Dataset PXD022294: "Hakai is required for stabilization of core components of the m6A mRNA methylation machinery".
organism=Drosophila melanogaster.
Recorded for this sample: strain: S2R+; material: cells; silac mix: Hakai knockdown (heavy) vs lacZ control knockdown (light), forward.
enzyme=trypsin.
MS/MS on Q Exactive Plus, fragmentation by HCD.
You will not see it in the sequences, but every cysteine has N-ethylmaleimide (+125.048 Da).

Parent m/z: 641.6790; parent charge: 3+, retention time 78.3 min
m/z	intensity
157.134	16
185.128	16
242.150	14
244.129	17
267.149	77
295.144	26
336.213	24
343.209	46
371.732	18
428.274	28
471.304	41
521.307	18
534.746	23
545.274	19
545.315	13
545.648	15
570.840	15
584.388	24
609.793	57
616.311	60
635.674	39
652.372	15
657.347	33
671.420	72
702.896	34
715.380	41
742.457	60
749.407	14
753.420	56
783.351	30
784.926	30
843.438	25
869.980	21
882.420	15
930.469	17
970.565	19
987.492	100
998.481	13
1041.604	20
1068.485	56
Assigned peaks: 343.209: y(3), 471.304: y(4), 584.388: y(5), 671.420: y(6), 336.213: y(6)++, 742.457: y(7), 371.732: y(7)++, 428.274: y(8)++, 970.565: y(9), 1041.604: y(10), 521.307: y(10)++, 570.840: y(11)++, 652.372: y(12)++, 702.896: y(13)++, 753.420: y(14)++, 545.315: y(15)+++, 783.351: b(7), 882.420: b(8), 1068.485: b(10), 534.746: b(10)++, 635.674: precursor-H2O+++, 157.134: int LA-CO, 185.128: int LA, 244.129: int DK, 545.648: y(15)+++ isotope
Candidate: SSDKTTYVADLASLKPAR (0.99)
Modified residues: none
Chemical formula: C83H139N23O29
Theoretical neutral mass: 1922.0109 Da
Matched intensity: 57%
Bonds covered: 13 of 17
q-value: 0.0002
From protein: Dolichyl-diphosphooligosaccharide--protein glycosyltransferase subunit 2 (OstDelta, Q7K110)
Position in protein: 333-350